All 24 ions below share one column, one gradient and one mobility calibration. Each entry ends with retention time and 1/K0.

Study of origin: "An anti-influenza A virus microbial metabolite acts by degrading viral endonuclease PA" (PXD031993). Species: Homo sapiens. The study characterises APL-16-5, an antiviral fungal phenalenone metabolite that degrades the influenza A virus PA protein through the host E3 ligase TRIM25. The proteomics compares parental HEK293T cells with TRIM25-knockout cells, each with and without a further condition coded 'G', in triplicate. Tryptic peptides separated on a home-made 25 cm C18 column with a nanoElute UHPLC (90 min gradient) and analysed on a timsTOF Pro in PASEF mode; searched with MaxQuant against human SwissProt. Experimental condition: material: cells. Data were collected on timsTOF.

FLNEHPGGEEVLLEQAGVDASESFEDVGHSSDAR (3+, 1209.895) RT 68.3 min; 1/K0 = 1.178
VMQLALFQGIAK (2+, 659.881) RT 71.8 min; 1/K0 = 0.970
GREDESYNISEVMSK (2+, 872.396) RT 33.8 min; 1/K0 = 1.101
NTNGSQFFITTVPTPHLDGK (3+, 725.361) RT 64.0 min; 1/K0 = 0.961
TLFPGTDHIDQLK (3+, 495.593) RT 44.4 min; 1/K0 = 0.830
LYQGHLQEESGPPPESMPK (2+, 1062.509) RT 27.2 min; 1/K0 = 1.241
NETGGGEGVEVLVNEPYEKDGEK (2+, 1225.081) RT 38.7 min; 1/K0 = 1.267
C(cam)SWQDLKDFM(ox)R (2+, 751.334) RT 47.9 min; 1/K0 = 1.057
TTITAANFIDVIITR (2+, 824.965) RT 85.1 min; 1/K0 = 1.079
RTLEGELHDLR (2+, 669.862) RT 23.5 min; 1/K0 = 0.992
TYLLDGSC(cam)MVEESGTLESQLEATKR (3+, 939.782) RT 66.7 min; 1/K0 = 1.150
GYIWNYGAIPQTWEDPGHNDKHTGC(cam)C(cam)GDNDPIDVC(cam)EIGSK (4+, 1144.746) RT 64.2 min; 1/K0 = 0.979
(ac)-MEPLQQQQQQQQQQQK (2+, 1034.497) RT 29.0 min; 1/K0 = 1.227
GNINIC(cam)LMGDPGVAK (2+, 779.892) RT 52.1 min; 1/K0 = 1.039
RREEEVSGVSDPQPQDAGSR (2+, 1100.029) RT 9.5 min; 1/K0 = 1.173
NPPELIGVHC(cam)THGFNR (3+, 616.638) RT 28.7 min; 1/K0 = 0.880
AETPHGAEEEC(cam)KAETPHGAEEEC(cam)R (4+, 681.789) RT 7.5 min; 1/K0 = 0.910
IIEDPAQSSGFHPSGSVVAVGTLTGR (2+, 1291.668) RT 53.4 min; 1/K0 = 1.321
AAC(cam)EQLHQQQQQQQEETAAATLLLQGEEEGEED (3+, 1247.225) RT 60.5 min; 1/K0 = 1.184
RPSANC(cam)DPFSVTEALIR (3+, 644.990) RT 61.8 min; 1/K0 = 0.855
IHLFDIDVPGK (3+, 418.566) RT 59.6 min; 1/K0 = 0.770
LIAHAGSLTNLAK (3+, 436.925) RT 29.2 min; 1/K0 = 0.798
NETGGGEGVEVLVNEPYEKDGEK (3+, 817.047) RT 38.7 min; 1/K0 = 0.965
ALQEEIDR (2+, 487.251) RT 16.0 min; 1/K0 = 0.839